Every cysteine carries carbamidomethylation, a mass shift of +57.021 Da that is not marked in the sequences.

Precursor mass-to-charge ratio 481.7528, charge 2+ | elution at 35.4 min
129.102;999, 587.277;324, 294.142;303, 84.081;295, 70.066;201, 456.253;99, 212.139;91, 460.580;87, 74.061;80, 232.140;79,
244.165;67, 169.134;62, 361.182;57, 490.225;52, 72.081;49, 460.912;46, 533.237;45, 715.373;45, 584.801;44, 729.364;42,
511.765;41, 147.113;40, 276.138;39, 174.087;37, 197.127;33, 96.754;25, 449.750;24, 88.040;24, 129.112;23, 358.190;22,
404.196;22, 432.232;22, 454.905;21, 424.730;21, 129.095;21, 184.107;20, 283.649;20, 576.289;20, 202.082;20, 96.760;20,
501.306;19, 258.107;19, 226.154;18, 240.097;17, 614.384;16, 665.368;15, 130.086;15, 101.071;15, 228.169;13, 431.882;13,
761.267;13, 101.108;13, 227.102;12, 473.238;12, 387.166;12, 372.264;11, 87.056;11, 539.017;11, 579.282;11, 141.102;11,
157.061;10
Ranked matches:
1) NSM[Oxidation]LEKPK 90%
Calculated monoisotopic mass: 961.4903 Da; Error: +0.8 ppm; Bonds covered: 7 of 7; Observed mass: 961.491 Da; Order not fixed by the main ion series: none
Peak annotations: 70.066 = imm. P; 84.081 = imm. K-NH3; 87.056 = a1+; 101.108 = imm. K; 129.102 = y1-H2O+; 130.086 = y1-NH3+; 147.113 = y1+; 174.087 = a2+; 202.082 = b2+; 226.154 = y2-H2O+; 244.165 = y2+; 372.264 = y3+; 424.730 = y7++; 449.750 = p-CH4SO++; 473.238 = p-NH3++; 501.306 = y4+; 614.384 = y5+

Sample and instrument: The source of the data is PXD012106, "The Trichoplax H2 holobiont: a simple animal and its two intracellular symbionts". The specimen is from Trichoplax sp. H2. Conditions of this sample: material: whole animals. The digesting enzyme was trypsin. Spectra from Q Exactive, fragmentation method HCD.